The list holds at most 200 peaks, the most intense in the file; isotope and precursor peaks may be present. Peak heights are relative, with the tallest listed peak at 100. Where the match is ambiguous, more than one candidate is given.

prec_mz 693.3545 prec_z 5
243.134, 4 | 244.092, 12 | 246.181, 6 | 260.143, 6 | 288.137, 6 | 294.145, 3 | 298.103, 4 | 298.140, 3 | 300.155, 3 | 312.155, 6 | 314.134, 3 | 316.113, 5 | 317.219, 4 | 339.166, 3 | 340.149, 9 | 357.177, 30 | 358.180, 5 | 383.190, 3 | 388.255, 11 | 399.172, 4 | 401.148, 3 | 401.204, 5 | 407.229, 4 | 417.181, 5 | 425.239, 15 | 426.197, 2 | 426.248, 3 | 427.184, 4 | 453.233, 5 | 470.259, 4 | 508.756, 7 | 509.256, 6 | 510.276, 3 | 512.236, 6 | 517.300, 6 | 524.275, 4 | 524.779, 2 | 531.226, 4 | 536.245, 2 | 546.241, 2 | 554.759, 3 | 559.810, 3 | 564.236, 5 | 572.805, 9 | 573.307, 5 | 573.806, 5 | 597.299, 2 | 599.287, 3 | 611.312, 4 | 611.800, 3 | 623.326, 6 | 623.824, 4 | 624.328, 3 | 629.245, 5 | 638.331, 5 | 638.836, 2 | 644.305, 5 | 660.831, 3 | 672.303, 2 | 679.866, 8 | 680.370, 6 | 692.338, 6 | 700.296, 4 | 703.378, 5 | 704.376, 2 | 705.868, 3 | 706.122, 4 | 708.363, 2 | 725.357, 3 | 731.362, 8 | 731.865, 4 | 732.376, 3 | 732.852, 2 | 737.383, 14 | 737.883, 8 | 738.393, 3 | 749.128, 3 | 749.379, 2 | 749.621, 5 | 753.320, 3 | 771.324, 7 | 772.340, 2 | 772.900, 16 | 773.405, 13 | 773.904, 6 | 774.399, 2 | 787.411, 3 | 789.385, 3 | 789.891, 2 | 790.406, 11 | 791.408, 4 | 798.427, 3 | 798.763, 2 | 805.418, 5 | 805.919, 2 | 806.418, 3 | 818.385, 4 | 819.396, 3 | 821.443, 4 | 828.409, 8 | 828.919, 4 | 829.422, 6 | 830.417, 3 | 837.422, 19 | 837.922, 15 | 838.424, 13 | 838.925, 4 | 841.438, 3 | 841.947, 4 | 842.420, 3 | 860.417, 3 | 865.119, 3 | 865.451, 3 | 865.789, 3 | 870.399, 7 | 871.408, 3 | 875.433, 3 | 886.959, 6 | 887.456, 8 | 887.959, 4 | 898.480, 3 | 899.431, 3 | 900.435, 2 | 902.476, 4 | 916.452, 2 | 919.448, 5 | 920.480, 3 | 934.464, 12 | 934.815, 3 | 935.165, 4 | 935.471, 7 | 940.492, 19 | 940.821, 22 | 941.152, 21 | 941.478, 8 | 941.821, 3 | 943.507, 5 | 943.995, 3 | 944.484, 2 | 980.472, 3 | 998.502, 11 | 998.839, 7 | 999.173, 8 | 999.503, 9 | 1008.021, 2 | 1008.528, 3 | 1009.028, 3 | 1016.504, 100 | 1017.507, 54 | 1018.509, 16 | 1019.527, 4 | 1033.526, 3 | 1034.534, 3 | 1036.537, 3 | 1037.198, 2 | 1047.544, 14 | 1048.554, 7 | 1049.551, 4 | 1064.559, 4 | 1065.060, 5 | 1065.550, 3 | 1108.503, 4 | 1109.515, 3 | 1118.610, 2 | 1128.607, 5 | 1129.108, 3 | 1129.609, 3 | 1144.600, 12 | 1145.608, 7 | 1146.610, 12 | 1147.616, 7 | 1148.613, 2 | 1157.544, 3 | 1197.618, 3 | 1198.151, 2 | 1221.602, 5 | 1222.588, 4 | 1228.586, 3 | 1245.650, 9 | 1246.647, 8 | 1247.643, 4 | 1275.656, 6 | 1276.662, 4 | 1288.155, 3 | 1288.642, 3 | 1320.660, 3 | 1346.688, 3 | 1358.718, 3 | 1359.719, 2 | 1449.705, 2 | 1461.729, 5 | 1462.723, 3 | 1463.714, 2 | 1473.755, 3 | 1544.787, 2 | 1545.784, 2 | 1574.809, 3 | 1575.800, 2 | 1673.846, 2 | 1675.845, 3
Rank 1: LNELC(+71.04)PEAEHKLEIVEADLTKPESWEAAVK
Assignment confidence: 75%
Other contenders: -
Precursor neutral mass: 3461.736 Da
Peak assignments:
- 1016.50: y9+
- 1017.51: y9+ iso1
- 357.18: b3+
- 940.82: y25+++ iso1
- 941.15: y25+++ iso2
- 940.49: y25+++
- 837.42: y15++
- 772.90: y14++
- 1018.51: y9+ iso2
- 837.92: y15++ iso1
- 737.38: y13++
- 838.42: y15++ iso2
- 773.41: y14++ iso1
- 1144.60: y10+
- 244.09: NE internal
- 388.26: y4+
- 998.50: y26+++
- 790.41: y7+
- 1245.65: y11+
- 572.81: y10++
- 340.15: b3-NH3+
- 999.50: y26+++ iso3
- 737.88: y13++ iso1
- 941.48: y25+++ iso3
- 887.46: y16++ iso1
- 999.17: y26+++ iso2
- 828.41: y15-H2O++
- 1246.65: y11+ iso1
- 679.87: y12++
- 1145.61: y10+ iso1
- 508.76: y9++
- 870.40: b7+
- 998.84: y26+++ iso1
- 886.96: y16++
- 623.33: y11++
- 517.30: y5+
- 509.26: y9++ iso1
- 246.18: y2+
- 260.14: LC(+71.04)-CO internal
- 692.34: PEAEHK internal
- 680.37: y12++ iso1
- 773.90: y14++ iso2
- 288.14: LC(+71.04) internal
- 919.45: y8+
- 573.81: y10++ iso2
- 573.31: y10++ iso1
- 703.38: y6+
- 1065.06: y19++ iso1
- 453.23: b4-NH3+
- 644.31: b5+
- 417.18: ELC(+71.04) internal
- 943.51: y17++
- 564.24: PEAEH internal
- 358.18: b3+ iso1
- 401.20: ADLT internal
- 316.11: EAD internal
- 1128.61: y20++
- 399.17: ELC(+71.04)-H2O internal
- 470.26: b4+
- 838.93: y15++ iso3
- 1247.64: y11+ iso2
- 791.41: y7+ iso1
- 1064.56: y19++
- 531.23: NELC(+71.04) internal
- 700.30: PESWEA internal
- 887.96: y16++ iso2
- 317.22: y3+
- 298.10: EAD-H2O internal
- 427.18: PEAE internal
- 243.13: EL internal
- 623.82: y11++ iso1
- 1129.61: y20++ iso2
- 1008.53: y18++ iso1
- 401.15: C(+71.04)PE internal
- 871.41: b7+ iso1
- 1129.11: y20++ iso1
- 789.39: b13++
- 841.44: y22+++
- 865.12: y23+++
- 865.45: y23+++ iso1
- 314.13: PES internal
- 798.43: y21+++
- 339.17: b3-H2O+
- 1358.72: y12+
- 1009.03: y18++ iso2
- 865.79: y23+++ iso2
- 624.33: y11++ iso2
- 300.16: VEA internal
- 298.14: PEA internal
- 1473.76: y13+
- 774.40: y14++ iso3
- 1544.79: y14+
- 1008.02: y18++
- 798.76: y21+++ iso1
- 1673.85: y15+
- 1359.72: y12+ iso1
- 789.89: b13++ iso1
- 704.38: y6+ iso1
- 1545.78: y14+ iso1

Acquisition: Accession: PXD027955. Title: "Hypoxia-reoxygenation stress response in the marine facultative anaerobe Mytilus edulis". In terms of species, the sample is from Mytilus edulis. Experimental condition: material: digestive gland mitochondria; extract: phosphoprotein enrichment; treatment: hypoxia-reoxygenation (10 min anoxia, 15 min reoxygenation). Cleaved with trypsin. The peptides were measured on Q Exactive.